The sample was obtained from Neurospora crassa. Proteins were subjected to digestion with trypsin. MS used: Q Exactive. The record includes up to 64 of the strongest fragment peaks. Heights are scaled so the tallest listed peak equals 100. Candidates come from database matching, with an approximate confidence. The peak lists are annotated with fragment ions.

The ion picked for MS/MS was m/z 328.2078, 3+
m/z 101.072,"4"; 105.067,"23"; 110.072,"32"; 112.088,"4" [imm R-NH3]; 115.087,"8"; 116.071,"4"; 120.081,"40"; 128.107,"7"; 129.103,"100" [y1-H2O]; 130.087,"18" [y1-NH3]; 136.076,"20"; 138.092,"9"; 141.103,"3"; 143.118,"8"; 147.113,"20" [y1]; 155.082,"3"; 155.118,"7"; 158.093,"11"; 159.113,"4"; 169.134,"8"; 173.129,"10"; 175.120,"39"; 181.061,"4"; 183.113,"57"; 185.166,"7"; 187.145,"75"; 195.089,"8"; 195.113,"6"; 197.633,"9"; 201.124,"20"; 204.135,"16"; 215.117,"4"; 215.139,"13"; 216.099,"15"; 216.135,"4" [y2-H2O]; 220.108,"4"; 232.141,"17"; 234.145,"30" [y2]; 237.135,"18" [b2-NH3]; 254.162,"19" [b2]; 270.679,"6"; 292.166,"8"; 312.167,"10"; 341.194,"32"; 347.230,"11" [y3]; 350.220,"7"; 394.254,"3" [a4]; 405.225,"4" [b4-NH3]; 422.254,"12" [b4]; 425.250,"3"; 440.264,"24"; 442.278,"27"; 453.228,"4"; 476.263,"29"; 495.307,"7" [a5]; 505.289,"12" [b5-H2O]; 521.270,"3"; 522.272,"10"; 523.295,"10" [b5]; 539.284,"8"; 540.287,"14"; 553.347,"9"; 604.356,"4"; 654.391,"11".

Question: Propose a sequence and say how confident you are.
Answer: PRPATLLSK
Confidence: 99%

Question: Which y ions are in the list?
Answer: y1, y2 and y3.

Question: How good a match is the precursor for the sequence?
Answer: The expected m/z is 328.2063, making the error +4.5 ppm.

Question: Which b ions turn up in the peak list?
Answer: b2, b4 and b5.

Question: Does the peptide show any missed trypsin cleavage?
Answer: No, none.